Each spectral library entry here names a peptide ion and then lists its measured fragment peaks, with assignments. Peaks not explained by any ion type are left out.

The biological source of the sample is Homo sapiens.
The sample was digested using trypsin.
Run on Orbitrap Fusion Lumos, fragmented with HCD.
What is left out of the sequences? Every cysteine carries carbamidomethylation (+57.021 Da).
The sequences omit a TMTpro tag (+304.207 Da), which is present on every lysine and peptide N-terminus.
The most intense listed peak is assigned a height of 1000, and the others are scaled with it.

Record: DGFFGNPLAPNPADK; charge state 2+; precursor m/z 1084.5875
305.214 | 128 <whole tag>
420.241 | 222 <b1>
451.320 | 545 <y1>
477.263 | 85 <b2>
566.347 | 185 <y2>
596.337 | 112 <a3>
624.332 | 204 <b3>
734.437 | 699 <y4>
743.404 | 67 <a4>
771.400 | 167 <b4>
828.421 | 148 <b5>
848.479 | 61 <y5>
914.469 | 132 <a6>
927.517 | 65 <y6-H2O>
942.464 | 921 <b6>
945.533 | 1000 <y6>
1016.570 | 290 <y7>
1039.517 | 97 <b7>
1076.073 | 60 <precursor-NH3^2+>
1124.606 | 152 <a8>
1135.578 | 60 <b8-NH3>
1152.601 | 464 <b8>
1195.644 | 70 <a9>
1223.639 | 498 <b9>
1226.707 | 333 <y9>
P(correct): 0.99

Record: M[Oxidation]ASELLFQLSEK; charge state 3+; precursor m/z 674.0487
120.081 | 935 <Imm-F>
276.134 | 236 <FQ internal>
305.214 | 107 <whole tag>
451.320 | 1000 <y1>
562.352 | 242 <y2-H2O>
580.363 | 277 <y2>
667.395 | 865 <y3>
739.362 | 744 <b4>
780.478 | 332 <y4>
788.448 | 145 <b5-CH4SO>
852.446 | 897 <b5>
901.529 | 173 <b6-CH4SO>
908.535 | 125 <y5>
965.529 | 708 <b6>
1112.597 | 161 <b7>
P(correct): 0.99